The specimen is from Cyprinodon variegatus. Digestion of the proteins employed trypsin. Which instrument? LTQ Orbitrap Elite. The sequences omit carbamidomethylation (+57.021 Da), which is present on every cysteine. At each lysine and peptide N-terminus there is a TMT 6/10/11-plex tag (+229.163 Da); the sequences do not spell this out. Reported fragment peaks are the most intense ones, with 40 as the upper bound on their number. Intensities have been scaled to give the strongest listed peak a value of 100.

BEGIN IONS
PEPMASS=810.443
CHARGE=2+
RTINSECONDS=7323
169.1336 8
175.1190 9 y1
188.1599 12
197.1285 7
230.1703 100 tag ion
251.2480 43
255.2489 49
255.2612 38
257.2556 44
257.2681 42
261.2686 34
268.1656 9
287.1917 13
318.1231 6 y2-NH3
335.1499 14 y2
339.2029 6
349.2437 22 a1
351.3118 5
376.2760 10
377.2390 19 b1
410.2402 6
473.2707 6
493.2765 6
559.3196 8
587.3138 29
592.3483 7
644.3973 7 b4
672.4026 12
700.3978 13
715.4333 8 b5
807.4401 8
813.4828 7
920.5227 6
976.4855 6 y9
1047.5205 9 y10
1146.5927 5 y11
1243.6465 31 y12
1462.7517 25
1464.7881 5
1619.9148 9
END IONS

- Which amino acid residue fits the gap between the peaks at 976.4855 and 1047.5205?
  The step is 71.0350; alanine (A) has residue mass 71.0371 and matches it.

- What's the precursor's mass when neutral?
  Take the m/z, subtract 1.00728, multiply what remains by 2, and you get 1618.871 Da.

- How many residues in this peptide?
  The peptide has 13 residues.

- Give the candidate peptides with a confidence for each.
  FPVAAATVAVECR
Match confidence: 0.99
Also possible: none
Likely interfering peptide: GWNILTNSEK (2+, m/z 810.46): y1 376.28, b2 473.27, b3 587.31, y3 592.35, b4 700.40, y5 807.44, b5 813.48, y6 920.52